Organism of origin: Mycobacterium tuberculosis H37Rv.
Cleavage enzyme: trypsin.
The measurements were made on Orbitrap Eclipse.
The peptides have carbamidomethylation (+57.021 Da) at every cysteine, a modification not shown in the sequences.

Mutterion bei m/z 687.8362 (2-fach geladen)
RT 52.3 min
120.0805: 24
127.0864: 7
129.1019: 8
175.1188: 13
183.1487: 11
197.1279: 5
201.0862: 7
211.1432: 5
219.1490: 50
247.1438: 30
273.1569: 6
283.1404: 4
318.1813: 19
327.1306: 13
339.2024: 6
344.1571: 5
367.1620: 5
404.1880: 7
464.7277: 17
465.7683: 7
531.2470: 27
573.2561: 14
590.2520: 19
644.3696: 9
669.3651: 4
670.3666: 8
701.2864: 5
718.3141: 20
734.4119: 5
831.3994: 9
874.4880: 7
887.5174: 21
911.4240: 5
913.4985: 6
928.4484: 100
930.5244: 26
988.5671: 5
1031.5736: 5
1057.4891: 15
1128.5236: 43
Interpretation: FVAEPIQGEGGDR (99%)
Modified residues: none
Elemental formula: C59H91N17O21
Monoisotopic mass: 1373.6575 Da
Backbone bonds with an ion: 8 of 12
Taxon: Mycobacterium tuberculosis
Order not shown by the fragments: F1-V2, G8-E9, G10-D12
Ions assigned:
120.0805  imm. F
175.1188  y1
183.1487  int. PI-CO
201.0862  int. AE
211.1432  int. PI
219.1490  a2
247.1438  b2
318.1813  b3
339.2024  int. PIQ
404.1880  y4
464.7277  y9++
590.2520  y6
701.2864  y7-NH3
718.3141  y7
831.3994  y8
911.4240  y9-NH3
928.4484  y9
1057.4891  y10
1128.5236  y11